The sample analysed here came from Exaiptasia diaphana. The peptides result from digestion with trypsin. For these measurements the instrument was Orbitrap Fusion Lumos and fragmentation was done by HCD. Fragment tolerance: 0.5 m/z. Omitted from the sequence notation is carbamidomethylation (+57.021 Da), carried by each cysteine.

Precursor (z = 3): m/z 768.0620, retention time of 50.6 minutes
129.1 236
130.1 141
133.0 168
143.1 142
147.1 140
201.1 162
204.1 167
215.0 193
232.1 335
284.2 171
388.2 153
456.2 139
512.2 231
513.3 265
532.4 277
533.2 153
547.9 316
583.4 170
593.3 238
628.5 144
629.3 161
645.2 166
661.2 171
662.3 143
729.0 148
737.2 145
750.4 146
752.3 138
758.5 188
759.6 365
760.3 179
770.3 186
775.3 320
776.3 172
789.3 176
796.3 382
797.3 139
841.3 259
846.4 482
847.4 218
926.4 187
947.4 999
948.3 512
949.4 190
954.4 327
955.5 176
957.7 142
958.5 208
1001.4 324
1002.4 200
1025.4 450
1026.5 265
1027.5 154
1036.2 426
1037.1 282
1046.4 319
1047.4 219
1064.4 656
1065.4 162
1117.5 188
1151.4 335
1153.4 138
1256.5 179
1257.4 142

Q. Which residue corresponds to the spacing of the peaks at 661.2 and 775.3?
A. Delta = 114.1; match: asparagine (N) (residue mass 114.0).

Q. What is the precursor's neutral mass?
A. Neutral mass = 3 × (m/z − 1.00728) = 2301.164 Da.

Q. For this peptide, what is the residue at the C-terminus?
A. Residue: lysine (K).

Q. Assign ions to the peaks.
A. 147.1 (y1); 388.2 (y3); 661.2 (y6); 775.3 (y7); 846.4 (y8); 947.4 (y9); 1046.4 (y10); 1117.5 (y11); 1036.2 (y20++); 232.1 (b2); 645.2 (b6); 841.3 (b8); 954.4 (b9); 1025.4 (b10); 513.3 (b10++); 593.3 (b11++); 1256.5 (b12); 629.3 (b12++); 729.0 (b14++); 926.4 (a9); 776.3 (y7 13C); 847.4 (y8 13C); 948.3 (y9 13C); 955.5 (b9 13C); 1026.5 (b10 13C); 1047.4 (y10 13C); 1257.4 (b12 13C)

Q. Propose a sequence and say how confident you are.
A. ACGVTRPVIACAVTANEGSQLK - 99%